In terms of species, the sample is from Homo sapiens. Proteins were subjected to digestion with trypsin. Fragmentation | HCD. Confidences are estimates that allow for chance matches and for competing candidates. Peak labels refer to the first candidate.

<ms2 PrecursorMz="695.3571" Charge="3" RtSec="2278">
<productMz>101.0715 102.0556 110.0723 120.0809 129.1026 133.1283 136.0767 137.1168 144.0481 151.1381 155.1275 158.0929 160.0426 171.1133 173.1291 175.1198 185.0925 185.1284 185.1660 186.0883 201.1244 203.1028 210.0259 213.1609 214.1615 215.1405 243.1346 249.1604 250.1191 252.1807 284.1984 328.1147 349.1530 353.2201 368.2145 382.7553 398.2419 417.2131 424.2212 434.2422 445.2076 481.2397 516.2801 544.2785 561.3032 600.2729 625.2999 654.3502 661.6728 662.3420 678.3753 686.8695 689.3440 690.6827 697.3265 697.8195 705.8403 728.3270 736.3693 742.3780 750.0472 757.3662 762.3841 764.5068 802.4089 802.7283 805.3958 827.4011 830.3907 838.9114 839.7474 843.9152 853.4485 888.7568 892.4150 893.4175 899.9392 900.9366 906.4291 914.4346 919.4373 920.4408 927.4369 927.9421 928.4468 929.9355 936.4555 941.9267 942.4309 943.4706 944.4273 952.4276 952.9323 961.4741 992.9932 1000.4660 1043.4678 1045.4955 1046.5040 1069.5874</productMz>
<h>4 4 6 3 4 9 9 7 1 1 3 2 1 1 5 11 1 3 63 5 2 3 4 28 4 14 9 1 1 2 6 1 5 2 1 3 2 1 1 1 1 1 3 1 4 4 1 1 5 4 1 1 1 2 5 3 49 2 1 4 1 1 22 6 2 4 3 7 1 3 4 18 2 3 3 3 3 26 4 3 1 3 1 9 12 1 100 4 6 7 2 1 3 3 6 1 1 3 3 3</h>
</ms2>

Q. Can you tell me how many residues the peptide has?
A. 17 amino acid residues.

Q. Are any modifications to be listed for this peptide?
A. Yes, list carbamidomethylation on C14.

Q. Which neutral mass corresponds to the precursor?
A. 2083.049 Da, found by subtracting 1.00728 from the m/z and multiplying the difference by 3.

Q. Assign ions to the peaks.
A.
mz,ion
175.1198,y1
600.2729,y4
728.3270,y5
827.4011,y6
942.4309,y7
1043.4678,y8
705.8403,y11++
762.3841,y12++
843.9152,y13++
900.9366,y14++
936.4555,y15++
992.9932,y16++
213.1609,b2
284.1984,b3
398.2419,b4
561.3032,b5
158.0929,y1-NH3
697.3265,y11-NH3++
892.4150,y14-NH3++
927.9421,y15-NH3++
544.2785,b5-NH3
185.1660,a2
185.1284,int(IA)
186.0883,int(AN)
349.1530,int(ANY)
101.0715,Imm-Q
110.0723,Imm-H
136.0767,Imm-Y
928.4468,y15-NH3++ isotope

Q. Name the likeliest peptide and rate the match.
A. VIANYLPNRTDVQC[+57.0215]QHR (prob. 99%)

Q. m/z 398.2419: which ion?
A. m/z 398.2419 is identified as b4, representing the first 4 residues (VIAN), charge 1+.